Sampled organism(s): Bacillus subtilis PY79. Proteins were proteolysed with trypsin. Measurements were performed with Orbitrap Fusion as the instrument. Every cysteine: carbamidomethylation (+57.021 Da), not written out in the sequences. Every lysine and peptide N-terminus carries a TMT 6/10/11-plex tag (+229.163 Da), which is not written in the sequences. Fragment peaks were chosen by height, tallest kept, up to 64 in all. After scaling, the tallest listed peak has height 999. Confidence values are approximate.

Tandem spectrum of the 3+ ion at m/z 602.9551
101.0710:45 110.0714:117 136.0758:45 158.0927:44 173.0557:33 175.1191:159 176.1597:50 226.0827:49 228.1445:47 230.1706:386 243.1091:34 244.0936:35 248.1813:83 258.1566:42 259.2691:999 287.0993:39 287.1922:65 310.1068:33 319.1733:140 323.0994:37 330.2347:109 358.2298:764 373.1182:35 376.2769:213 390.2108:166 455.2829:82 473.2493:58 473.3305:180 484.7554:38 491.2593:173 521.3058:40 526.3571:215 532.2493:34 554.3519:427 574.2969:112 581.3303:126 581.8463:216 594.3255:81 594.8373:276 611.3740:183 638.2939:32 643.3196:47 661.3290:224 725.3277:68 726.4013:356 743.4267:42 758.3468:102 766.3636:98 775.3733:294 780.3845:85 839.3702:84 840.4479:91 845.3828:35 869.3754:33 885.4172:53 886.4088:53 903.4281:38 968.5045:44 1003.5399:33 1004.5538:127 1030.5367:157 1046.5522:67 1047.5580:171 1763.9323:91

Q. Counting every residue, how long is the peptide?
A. A total of 16 residues.

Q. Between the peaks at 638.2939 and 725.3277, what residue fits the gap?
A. Taking the difference yields 87.0338, in agreement with serine (S), residue mass 87.0320.

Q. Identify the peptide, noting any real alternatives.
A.
  GAPVGDNQNSM(+15.99)TAGSR: high, 99%

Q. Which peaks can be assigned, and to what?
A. {"101.0710": "Q immonium", "158.0927": "y1-NH3", "175.1191": "y1", "230.1706": "whole tag", "287.0993": "internal GDN", "287.1922": "b1", "319.1733": "y3", "330.2347": "a2", "358.2298": "b2", "390.2108": "y4", "455.2829": "b3", "473.2493": "y5-H2O", "491.2593": "y5", "526.3571": "a4", "554.3519": "b4", "574.2969": "y6-CH4SO", "611.3740": "b5", "638.2939": "y6", "661.3290": "y7-CH4SO", "725.3277": "y7", "726.4013": "b6", "775.3733": "y8-CH4SO", "839.3702": "y8", "840.4479": "b7", "903.4281": "y9-CH4SO", "968.5045": "b8"}

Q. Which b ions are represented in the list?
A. b1, b2, b3, b4, b5, b6, b7 and b8.